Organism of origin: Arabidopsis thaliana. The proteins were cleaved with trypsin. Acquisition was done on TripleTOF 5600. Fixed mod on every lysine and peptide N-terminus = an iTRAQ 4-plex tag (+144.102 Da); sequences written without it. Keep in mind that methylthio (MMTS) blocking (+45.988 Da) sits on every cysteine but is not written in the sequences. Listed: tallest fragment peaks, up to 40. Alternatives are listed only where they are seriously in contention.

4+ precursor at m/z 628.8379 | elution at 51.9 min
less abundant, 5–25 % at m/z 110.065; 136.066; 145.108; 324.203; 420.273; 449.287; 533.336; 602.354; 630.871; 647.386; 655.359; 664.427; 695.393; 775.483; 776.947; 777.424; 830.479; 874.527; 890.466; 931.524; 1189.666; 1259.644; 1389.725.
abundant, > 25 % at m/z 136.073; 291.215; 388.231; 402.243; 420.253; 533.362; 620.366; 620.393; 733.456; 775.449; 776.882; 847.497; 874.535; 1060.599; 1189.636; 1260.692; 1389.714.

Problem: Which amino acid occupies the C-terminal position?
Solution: K = lysine.

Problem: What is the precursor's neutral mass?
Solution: Taking the proton mass 1.00728 off the m/z and then multiplying by 4 gives 2511.322 Da.

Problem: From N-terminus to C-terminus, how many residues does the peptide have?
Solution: The peptide has 18 residues.

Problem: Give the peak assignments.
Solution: 145.108 -> whole tag | 291.215 -> y_1 | 324.203 -> b_3^2 | 388.231 -> b_4^2 | 402.243 -> y_2-18 | 420.253 -> y_2 | 533.336 -> y_3 | 602.354 -> y_4-18 | 620.366 -> y_4 | 647.386 -> b_3 | 733.456 -> y_5 | 775.449 -> b_4 | 776.882 -> b_11^2 | 830.479 -> y_6-17 | 847.497 -> y_6 | 874.527 -> b_5 | 890.466 -> b_13^2 | 1060.599 -> b_7 | 1189.636 -> b_8 | 1260.692 -> b_9 | 1389.714 -> b_10

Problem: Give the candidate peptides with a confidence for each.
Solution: KTEQVGEEAEYLNLSLEK, 99%